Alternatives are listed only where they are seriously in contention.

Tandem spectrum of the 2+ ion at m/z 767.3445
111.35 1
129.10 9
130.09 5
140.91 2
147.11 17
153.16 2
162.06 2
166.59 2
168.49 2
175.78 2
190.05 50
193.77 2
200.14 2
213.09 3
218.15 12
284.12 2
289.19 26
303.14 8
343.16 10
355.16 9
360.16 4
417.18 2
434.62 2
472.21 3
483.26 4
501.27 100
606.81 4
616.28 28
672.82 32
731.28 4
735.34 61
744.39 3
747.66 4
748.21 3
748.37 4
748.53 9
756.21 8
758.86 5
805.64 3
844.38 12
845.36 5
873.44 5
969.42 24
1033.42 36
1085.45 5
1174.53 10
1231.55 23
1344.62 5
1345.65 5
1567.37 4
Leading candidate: [+42.0106]-M[+15.9949]LGGDEEKDPDAAK
Match confidence: 0.99
Mass error: +5.2 ppm
Share of listed intensity explained: 80%
Source protein: Complexin-1 (CPLX1, O14810)
Protein positions: 19-32
Observed mass: 1532.674 Da
Order not shown by the fragments: D5-E6, K8-D9, P10-D11
Fragment annotation:
129.10	y1-H2O
130.09	y1-NH3
147.11	y1
162.06	a1
190.05	b1
200.14	y2-H2O
213.09	internal DP
218.15	y2
284.12	internal PDA
289.19	y3
303.14	b2
343.16	internal LGGD
355.16	internal PDAA
360.16	b3
417.18	b4
483.26	y5-H2O
501.27	y5
672.82	y13²⁺
735.34	precursor-CH4SO²⁺
744.39	y7
873.44	y8
969.42	b9-CH4SO
1033.42	b9
1174.53	y11
1231.55	y12
1344.62	y13

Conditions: In terms of species, the sample is from Homo sapiens. Cleavage enzyme: trypsin. MS/MS fragmentation: HCD.